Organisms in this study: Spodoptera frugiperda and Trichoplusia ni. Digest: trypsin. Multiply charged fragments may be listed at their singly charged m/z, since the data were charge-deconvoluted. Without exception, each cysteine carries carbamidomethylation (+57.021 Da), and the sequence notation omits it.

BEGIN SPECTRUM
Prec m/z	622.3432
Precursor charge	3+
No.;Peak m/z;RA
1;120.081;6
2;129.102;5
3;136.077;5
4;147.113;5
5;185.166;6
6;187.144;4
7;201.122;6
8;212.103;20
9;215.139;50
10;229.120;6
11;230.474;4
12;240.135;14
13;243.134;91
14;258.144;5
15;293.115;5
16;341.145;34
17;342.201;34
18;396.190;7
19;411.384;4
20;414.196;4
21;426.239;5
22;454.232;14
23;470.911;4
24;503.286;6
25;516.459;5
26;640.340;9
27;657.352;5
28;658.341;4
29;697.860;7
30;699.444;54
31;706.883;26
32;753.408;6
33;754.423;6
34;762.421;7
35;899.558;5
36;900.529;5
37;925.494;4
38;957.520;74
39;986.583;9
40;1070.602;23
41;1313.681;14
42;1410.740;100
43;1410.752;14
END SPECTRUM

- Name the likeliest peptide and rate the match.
  LEVLPNEIGFLHDLQK
Match probability: 99%

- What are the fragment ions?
  147.11 -> y1 +K | 503.29 -> y4 +DLQ | 640.34 -> y5 +H | 957.52 -> y8 +GFL | 1070.60 -> y9 +I | 1313.68 -> y11 +NE | 657.35 -> y11(2+) | 1410.74 -> y12 +P | 762.42 -> y13(2+) +L | 243.13 -> b2 +LE | 342.20 -> b3 +V | 129.10 -> y1-H2O | 258.14 -> y2-NH3 | 753.41 -> y13-H2O(2+) | 215.14 -> a2 | 201.12 -> int EV-CO | 212.10 -> int PN | 229.12 -> int EV | 341.15 -> int PNE | 414.20 -> int NEIG | 454.23 -> int LPNE | 120.08 -> imm(F)